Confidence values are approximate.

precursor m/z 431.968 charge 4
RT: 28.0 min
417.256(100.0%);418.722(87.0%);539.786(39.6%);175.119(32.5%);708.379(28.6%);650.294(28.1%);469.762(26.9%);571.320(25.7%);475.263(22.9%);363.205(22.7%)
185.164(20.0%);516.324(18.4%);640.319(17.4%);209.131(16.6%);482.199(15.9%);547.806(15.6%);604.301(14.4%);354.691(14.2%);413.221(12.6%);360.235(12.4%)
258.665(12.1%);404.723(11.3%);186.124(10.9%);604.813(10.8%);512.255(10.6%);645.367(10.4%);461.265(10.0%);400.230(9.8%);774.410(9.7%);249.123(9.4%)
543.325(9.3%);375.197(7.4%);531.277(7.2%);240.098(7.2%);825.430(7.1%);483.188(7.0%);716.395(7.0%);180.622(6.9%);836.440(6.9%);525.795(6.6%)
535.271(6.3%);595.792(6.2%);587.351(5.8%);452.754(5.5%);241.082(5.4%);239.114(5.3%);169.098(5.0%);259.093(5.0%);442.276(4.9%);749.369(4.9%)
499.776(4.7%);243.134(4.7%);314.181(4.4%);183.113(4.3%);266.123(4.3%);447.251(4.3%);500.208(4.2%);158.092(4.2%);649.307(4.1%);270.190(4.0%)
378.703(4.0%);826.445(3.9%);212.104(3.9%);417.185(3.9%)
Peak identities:
175.119 → y1 +R
375.197 → y3 +AE
512.255 → y4 +H
640.319 → y5 +Q
825.430 → y6 +K[Carbamidomethyl]
413.221 → y6^2
469.762 → y7^2 +L
547.806 → y9^2 +GV
500.208 → b4
158.092 → y1-NH3
604.813 → y10-NH3^2
239.114 → b2-H2O
240.098 → b2-NH3
482.199 → b4-H2O
483.188 → b4-NH3
Putative peptide: QQQDMGVLK[Carbamidomethyl]QHAER - 90%
Modifications: carbamidomethylation on K9; Matched intensity: 21%; Bonds covered: 8 of 13; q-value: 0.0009; Precursor neutral mass: 1723.843 Da

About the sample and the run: Taxonomy: Cupriavidus metallidurans CH34. The sample: medium: Tris-buffered mineral salt medium with sodium gluconate. Enzymatic digestion was performed using trypsin. The mass spectrometer used was Orbitrap Exploris 480, with HCD as the fragmentation method.